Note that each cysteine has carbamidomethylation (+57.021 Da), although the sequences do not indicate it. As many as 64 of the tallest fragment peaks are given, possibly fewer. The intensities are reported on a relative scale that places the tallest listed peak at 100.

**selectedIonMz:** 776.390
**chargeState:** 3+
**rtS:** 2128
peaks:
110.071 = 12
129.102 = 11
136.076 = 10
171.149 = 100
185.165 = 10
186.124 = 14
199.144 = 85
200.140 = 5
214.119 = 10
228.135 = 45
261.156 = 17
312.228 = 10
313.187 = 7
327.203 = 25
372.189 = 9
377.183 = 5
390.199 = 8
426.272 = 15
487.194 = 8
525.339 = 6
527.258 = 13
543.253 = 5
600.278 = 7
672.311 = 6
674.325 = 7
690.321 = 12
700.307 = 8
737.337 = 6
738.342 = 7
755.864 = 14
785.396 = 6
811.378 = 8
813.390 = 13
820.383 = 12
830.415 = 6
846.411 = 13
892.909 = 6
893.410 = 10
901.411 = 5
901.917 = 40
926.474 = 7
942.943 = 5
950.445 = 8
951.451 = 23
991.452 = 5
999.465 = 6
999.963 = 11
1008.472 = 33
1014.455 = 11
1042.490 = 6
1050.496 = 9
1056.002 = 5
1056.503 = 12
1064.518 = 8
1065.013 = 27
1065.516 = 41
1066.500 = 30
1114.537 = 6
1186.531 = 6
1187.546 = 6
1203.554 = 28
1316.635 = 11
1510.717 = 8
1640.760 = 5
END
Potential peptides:
1. VVINVYEGHLHGYGVFH[Oxidation]ENK (65%)
2. VVINVYEGHLH[Oxidation]GYGVFHENK (5%)
Neutral mass: 2326.148 Da
Marked peaks, assuming the first: y2 = 261.16, y3 = 390.20, y4 = 543.25, y5 = 690.32, y7 = 846.41, y9 = 1066.50, y10 = 1203.55, y11 = 1316.64, y13 = 1510.72, y13 2+ = 755.86, y14 2+ = 820.38, y15 2+ = 901.92, y16 2+ = 951.45, y17 2+ = 1008.47, y18 2+ = 1065.01, b2 = 199.14, b3 = 312.23, b4 = 426.27, b5 = 525.34, y1-H2O = 129.10, y3-H2O = 372.19, y5-H2O = 672.31, y10-NH3 = 1186.53, y14-H2O 2+ = 811.38, y15-H2O 2+ = 892.91, y15-NH3 2+ = 893.41, y16-NH3 2+ = 942.94, y17-H2O 2+ = 999.47, y17-NH3 2+ = 999.96, y18-H2O 2+ = 1056.00, y18-NH3 2+ = 1056.50, a2 = 171.15, internal-NV-CO = 186.12, internal-IN-CO = 200.14, internal-NV = 214.12, internal-IN = 228.14, internal-VIN = 327.20, internal-NVY = 377.18, internal-YEGH = 487.19, imm H = 110.07, imm Y = 136.08, y18 2+ M+1 = 1065.52

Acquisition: The sample was prepared from Prevotella intermedia ATCC 25611 = DSM 20706. Experimental condition: strain: ATCC 25611. The proteins underwent trypsin digestion. Acquired on Orbitrap Fusion Lumos.